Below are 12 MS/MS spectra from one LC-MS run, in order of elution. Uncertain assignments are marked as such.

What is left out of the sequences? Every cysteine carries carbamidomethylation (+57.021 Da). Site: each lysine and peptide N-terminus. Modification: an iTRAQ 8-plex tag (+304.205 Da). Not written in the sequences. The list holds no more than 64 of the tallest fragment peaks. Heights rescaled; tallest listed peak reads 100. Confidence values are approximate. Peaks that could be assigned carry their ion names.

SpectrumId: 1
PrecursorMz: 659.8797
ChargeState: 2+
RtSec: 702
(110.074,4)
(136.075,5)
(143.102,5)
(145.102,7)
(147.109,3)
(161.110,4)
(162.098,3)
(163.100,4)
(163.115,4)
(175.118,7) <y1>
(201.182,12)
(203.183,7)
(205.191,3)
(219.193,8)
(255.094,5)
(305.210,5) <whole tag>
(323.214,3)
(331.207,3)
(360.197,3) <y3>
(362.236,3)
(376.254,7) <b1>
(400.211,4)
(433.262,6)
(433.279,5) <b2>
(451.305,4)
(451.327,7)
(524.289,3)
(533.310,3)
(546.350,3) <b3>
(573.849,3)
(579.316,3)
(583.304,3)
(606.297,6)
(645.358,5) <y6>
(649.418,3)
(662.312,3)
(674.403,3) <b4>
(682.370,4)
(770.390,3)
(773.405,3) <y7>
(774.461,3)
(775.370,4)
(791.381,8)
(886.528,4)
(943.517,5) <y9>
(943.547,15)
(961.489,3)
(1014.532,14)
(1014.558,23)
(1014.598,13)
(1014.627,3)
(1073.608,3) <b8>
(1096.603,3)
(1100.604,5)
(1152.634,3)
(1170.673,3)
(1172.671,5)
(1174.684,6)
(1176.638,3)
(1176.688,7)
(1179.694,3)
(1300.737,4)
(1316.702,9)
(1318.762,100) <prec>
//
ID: AGIQATLNAR
Estimated confidence: probable
Mods: only the fixed ones
Error: -16.9 ppm
Cleavages seen: 7 of 9
Stretches of unproven order: A5-L7

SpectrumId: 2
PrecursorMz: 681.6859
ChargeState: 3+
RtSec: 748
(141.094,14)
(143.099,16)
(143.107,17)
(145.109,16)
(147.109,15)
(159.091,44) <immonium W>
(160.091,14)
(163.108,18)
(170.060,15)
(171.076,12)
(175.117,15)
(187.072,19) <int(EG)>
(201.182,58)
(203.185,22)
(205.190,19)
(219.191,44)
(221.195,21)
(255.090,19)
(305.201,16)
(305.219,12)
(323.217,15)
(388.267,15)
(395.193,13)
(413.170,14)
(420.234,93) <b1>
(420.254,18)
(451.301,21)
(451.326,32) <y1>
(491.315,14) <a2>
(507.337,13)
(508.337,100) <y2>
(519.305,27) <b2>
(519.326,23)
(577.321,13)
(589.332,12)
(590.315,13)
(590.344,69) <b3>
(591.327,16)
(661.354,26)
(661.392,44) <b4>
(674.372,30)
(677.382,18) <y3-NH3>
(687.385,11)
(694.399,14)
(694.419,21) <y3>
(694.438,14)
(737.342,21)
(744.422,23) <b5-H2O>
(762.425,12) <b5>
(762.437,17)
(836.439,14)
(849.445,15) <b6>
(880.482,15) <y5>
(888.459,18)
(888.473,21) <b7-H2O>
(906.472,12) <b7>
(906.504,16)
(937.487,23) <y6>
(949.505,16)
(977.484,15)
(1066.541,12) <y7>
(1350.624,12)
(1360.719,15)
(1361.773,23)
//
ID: DVAATSGAEGGEWGK
Estimated confidence: confident
Mods: only the fixed ones
Error: -8.4 ppm
Cleavages seen: 13 of 14
Stretches of unproven order: G11-E12

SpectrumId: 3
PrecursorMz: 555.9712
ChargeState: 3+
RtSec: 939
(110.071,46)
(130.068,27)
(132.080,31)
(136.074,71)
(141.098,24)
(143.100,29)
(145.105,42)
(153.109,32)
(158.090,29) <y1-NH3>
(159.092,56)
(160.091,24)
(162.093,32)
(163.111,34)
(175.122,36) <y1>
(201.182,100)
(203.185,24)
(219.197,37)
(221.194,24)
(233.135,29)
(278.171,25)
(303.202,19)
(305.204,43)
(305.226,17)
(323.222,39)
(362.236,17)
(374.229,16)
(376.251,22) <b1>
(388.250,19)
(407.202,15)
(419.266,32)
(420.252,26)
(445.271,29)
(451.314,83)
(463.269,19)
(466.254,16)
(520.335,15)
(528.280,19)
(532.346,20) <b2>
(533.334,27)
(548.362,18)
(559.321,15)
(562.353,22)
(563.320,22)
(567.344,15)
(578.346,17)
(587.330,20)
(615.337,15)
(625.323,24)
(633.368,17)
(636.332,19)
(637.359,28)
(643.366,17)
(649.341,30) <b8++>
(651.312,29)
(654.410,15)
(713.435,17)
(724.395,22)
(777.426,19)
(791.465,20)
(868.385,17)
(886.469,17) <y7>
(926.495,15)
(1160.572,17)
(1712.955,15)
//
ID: ARTFFNQQPPR
Estimated confidence: probable
Mods: only the fixed ones
Error: -8.2 ppm
Cleavages seen: 5 of 10
Stretches of unproven order: T3-F4, F5-Q8

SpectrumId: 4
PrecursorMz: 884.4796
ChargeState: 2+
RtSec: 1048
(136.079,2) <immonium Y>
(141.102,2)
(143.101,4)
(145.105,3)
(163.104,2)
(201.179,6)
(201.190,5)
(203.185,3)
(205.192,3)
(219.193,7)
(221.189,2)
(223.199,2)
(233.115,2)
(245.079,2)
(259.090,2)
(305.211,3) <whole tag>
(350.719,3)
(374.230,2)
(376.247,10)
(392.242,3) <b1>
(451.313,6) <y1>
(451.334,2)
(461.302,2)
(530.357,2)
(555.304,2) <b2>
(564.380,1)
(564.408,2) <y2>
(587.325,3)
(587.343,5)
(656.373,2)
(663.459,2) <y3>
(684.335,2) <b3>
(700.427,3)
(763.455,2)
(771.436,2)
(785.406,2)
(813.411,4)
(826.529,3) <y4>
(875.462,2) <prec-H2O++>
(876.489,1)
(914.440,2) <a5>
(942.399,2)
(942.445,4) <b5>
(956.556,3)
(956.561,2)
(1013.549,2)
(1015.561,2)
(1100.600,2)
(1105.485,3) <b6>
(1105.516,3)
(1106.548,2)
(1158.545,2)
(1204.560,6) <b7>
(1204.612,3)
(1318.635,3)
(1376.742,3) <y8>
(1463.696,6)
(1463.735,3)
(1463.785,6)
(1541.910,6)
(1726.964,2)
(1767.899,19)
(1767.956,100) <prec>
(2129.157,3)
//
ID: SYEEEYVLK
Estimated confidence: probable
Mods: only the fixed ones
Error: -6.0 ppm
Cleavages seen: 7 of 8
Stretches of unproven order: none

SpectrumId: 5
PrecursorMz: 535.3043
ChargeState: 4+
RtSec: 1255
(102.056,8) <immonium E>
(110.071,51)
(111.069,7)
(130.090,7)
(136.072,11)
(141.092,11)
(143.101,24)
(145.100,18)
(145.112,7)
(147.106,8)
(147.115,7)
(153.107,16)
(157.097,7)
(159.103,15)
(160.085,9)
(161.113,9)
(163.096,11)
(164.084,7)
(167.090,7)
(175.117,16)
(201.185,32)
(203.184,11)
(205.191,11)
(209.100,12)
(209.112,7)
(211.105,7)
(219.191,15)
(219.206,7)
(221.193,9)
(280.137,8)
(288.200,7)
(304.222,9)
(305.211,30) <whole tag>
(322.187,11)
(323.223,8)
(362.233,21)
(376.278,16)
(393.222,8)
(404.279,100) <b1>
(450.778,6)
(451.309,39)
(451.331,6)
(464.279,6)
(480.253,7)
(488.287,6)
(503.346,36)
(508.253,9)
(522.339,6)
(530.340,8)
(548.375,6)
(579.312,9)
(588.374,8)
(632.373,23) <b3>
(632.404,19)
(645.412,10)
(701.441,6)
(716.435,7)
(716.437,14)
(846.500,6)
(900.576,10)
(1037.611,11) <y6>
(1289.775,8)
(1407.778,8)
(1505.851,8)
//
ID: VPMDIGIAVTERTK
Estimated confidence: possible
Other candidates: SIYCITKRDAFR [unlikely]

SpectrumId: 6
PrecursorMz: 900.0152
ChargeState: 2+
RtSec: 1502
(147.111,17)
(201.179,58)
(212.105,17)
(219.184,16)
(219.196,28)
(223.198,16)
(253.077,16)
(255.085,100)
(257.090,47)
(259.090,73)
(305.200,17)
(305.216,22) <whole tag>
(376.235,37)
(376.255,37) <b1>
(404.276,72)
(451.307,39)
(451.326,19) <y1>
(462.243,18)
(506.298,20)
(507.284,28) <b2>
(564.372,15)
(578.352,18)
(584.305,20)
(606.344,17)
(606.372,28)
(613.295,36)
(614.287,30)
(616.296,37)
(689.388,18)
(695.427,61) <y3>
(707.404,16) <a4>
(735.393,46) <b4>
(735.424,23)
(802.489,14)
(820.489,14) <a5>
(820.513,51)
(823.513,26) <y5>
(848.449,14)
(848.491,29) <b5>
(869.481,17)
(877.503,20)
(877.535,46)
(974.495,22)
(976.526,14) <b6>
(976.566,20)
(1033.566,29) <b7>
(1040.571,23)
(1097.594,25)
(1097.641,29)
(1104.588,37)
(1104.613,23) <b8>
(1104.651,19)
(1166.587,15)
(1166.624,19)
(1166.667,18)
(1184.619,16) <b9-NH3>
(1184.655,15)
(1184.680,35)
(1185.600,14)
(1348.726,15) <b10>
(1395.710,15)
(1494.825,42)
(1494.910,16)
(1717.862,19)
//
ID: AMVELQGAPFK
Estimated confidence: confident
Mods: only the fixed ones
Error: -6.3 ppm
Cleavages seen: 8 of 10
Stretches of unproven order: V3-E4, P9-F10

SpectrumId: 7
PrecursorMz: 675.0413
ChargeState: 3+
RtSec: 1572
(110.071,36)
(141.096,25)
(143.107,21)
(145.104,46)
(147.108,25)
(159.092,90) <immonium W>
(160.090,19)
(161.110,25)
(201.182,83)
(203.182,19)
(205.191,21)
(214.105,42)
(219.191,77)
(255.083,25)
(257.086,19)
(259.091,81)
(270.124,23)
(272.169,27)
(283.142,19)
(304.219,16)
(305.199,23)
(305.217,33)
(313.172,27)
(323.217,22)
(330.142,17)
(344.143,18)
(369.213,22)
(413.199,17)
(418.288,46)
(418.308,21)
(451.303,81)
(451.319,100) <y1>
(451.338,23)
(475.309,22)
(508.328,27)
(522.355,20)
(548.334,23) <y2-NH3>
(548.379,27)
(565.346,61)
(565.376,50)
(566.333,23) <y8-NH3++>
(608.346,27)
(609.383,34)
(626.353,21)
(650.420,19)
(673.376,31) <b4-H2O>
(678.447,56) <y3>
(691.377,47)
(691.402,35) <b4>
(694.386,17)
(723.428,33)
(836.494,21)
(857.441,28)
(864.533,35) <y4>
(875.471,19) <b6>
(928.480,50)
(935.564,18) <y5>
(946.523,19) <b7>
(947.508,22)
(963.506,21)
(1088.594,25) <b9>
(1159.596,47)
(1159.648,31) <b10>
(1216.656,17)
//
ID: IGESPSAAAAWINK
Estimated confidence: confident
Mods: only the fixed ones
Error: -16.7 ppm
Cleavages seen: 7 of 13
Stretches of unproven order: I1-S4, P5-S6, I12-N13

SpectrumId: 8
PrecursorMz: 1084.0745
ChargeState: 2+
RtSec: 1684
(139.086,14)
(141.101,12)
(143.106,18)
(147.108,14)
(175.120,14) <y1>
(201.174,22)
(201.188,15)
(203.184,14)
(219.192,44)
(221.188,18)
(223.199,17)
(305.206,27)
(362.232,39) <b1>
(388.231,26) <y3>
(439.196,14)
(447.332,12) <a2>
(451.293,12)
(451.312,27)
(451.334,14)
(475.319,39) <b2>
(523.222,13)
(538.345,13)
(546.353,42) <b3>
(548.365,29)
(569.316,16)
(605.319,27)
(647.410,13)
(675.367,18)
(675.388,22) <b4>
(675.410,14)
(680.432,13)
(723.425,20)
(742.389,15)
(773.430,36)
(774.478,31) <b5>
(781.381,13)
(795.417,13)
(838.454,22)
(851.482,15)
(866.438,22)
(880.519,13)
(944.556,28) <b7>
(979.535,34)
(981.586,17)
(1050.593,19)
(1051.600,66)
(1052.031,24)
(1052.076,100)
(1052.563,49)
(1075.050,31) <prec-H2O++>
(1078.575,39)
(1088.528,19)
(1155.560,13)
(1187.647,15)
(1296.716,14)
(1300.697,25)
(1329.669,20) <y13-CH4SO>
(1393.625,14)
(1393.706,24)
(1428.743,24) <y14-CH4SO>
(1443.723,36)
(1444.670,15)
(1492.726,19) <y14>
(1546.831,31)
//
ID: GLAEVGLTSLQSGM[+15.9949]DNVR
Estimated confidence: probable
Mods: oxidation on M14
Error: +4.0 ppm
Cleavages seen: 8 of 17
Stretches of unproven order: G6-L7, T8-D15, N16-V17

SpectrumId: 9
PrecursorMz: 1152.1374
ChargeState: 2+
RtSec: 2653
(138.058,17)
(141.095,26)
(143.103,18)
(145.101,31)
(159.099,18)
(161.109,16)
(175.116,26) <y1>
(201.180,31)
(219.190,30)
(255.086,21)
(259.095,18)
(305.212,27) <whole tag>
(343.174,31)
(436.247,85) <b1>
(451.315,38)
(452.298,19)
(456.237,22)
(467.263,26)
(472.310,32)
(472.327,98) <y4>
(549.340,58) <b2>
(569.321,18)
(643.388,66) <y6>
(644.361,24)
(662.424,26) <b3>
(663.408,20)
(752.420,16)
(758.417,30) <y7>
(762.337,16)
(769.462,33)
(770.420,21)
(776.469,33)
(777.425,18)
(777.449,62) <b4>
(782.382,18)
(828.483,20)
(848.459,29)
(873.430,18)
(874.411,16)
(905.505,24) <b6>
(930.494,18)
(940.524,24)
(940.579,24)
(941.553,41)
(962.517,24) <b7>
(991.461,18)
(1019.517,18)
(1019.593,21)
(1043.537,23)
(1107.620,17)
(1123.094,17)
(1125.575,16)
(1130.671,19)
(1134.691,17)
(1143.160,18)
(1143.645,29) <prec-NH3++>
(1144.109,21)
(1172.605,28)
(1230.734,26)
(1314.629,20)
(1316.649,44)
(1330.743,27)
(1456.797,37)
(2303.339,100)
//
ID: MLLDAGGGIVVTNDGNAILR
Estimated confidence: confident
Mods: only the fixed ones
Error: -0.8 ppm
Cleavages seen: 10 of 19
Stretches of unproven order: A5-G6, G8-N13, G15-N16, A17-L19

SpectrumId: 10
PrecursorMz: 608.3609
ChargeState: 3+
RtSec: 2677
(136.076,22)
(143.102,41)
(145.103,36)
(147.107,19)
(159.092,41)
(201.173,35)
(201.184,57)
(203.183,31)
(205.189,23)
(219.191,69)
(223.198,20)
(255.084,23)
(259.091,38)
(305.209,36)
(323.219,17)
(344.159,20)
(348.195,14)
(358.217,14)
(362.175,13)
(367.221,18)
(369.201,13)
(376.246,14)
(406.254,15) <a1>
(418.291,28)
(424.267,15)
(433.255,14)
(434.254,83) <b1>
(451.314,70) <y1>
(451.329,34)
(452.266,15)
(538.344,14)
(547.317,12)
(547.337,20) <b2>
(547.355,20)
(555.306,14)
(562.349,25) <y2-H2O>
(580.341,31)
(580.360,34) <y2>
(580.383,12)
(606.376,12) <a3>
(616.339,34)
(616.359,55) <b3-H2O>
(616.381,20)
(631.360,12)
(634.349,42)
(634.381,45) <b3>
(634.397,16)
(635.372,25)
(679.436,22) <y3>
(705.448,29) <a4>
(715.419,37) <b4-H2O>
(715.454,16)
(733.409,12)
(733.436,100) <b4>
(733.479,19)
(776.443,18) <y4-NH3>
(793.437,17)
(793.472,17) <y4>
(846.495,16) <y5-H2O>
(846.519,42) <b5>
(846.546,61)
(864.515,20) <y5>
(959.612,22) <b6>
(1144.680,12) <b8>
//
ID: ELSVLLANVEK
Estimated confidence: confident
Mods: only the fixed ones
Error: -22.8 ppm
Cleavages seen: 10 of 10
Stretches of unproven order: none

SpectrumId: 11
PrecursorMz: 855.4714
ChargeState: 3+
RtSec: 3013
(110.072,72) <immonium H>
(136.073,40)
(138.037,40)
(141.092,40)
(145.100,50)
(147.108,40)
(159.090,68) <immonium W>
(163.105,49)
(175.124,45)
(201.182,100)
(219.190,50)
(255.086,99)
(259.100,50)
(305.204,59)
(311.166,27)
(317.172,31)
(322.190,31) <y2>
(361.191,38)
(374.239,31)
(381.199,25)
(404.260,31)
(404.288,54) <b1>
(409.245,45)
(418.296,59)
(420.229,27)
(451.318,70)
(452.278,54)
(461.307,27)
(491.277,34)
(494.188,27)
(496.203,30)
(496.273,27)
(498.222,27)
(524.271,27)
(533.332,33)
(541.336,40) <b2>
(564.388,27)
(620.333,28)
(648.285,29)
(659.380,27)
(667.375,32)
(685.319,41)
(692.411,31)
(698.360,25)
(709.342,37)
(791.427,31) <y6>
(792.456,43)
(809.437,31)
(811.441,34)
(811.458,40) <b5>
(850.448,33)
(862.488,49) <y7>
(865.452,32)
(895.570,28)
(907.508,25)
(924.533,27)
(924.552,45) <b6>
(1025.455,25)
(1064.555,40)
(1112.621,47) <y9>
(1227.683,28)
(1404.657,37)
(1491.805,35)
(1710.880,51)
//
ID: VHVGNLAWGVDHLALENLFR
Estimated confidence: probable
Mods: only the fixed ones
Error: -1.7 ppm
Cleavages seen: 8 of 19
Stretches of unproven order: V3-N5, A7-D11, H12-L13, L15-L18, F19-R20

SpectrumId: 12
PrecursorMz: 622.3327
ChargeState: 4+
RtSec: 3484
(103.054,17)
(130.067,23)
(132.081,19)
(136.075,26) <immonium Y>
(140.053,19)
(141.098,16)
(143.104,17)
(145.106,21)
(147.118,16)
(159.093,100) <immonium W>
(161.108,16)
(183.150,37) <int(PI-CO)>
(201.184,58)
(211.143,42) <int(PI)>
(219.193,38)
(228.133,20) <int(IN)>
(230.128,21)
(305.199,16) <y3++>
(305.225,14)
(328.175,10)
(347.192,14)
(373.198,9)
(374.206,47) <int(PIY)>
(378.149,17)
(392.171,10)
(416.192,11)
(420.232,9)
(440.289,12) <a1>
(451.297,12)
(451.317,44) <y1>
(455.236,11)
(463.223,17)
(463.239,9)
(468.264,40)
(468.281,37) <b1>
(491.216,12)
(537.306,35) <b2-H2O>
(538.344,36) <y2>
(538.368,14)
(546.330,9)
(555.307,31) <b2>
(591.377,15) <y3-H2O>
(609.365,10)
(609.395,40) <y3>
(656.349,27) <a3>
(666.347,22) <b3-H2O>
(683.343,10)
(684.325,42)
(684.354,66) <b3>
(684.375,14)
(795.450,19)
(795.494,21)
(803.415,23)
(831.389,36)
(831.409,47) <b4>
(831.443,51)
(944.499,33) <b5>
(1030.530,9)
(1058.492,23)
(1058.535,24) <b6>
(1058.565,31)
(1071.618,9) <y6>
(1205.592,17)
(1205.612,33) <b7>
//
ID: YSEFINFPIYLWASK
Estimated confidence: confident
Mods: only the fixed ones
Error: -19.7 ppm
Cleavages seen: 11 of 14
Stretches of unproven order: P8-I9, Y10-W12

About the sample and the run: The sample was prepared from Arachis hypogaea. Recorded for this sample: run type: fraction series; material: shell; extract: high-pH reversed-phase peptide fraction; itraq channels: mixed treatment conditions. Digestion protease: trypsin. Which instrument? TripleTOF 5600.